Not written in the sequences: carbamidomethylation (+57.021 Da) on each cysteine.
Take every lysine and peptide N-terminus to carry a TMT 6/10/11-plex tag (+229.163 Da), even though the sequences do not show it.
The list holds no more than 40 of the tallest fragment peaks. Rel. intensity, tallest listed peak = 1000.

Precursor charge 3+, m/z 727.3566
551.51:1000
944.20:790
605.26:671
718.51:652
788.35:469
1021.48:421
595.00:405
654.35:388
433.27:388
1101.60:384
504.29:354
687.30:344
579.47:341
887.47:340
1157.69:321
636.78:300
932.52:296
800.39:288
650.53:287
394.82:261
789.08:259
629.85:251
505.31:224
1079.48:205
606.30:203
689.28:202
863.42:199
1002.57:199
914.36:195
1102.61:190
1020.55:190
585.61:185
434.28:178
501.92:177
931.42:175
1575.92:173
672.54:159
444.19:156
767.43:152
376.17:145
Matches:
* VTCVVVDVSEEEPDVQF, 90%
Calculated mass: 2179.0558 Da | Precursor mass error: -3.6 ppm | Intensity explained: 50% | Cleavages seen: 9 of 16 | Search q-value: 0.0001 | Observed mass: 2179.048 Da | Specificity: one end was not made by the enzyme | Order taken from the database: V1-V4, P13-V15, Q16-F17
Annotated peaks: [(605.26, "y_5"), (863.42, "y_7"), (1079.48, "y_9"), (689.28, "b_4"), (394.82, "b_5^2+"), (887.47, "b_6"), (444.19, "b_6^2+"), (1002.57, "b_7"), (501.92, "b_7^2+"), (1101.60, "b_8"), (551.51, "b_8^2+"), (595.00, "b_9^2+"), (944.20, "b_15^2+"), (376.17, "y_3-17"), (650.53, "b_10-18^2+"), (788.35, "b_12^2+ or b_5"), (606.30, "y_5 13C"), (1102.61, "b_8 13C")]

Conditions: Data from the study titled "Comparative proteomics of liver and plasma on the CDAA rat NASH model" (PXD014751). Sample from Rattus norvegicus. Sample details: strain: Han Wistar (RjHan:WI); time: 12 weeks on diet; diet: CDAA and CSAA animals mixed in one TMT plex. Digestion protease: trypsin. Precursors were fragmented using CID; instrument: Orbitrap Fusion Lumos. Expect fragment mass errors of up to 0.5 m/z.